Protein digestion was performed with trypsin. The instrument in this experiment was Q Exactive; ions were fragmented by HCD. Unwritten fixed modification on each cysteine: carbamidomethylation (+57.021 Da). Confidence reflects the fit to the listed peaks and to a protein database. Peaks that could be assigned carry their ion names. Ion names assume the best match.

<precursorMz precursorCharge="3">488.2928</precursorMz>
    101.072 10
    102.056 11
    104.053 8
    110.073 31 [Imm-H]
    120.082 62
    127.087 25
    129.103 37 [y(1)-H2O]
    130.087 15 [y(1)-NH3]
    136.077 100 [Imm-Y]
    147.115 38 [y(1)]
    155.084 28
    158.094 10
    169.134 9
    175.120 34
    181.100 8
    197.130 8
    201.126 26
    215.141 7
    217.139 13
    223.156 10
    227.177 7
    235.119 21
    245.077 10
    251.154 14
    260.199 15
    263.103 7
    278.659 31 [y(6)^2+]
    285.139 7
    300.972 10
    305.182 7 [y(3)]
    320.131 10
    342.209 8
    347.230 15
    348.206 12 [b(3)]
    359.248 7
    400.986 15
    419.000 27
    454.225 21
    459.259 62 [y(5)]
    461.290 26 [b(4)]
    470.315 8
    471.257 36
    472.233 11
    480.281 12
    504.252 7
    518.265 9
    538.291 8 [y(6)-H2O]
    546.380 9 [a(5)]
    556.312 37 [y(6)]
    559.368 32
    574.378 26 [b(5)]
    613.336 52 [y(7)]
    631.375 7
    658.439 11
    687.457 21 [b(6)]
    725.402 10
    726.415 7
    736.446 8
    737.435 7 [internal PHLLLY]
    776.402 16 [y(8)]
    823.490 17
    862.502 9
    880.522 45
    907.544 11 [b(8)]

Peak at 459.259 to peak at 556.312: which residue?
Spacing 97.053 -> proline (P), residue mass 97.053.

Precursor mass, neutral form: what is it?
The m/z less the proton mass (1.00728), all multiplied by 3, is 1461.857 Da.

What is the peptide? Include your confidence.
1. LPHLLLYGPPGTGK (prob. 0.99)

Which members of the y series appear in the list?
y1, y3, y5, y6, y7 and y8.

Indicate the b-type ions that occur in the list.
b3, b4, b5, b6 and b8.

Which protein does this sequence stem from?
Replication factor C subunit 5 (RFC5, P40937), residues 53 to 66.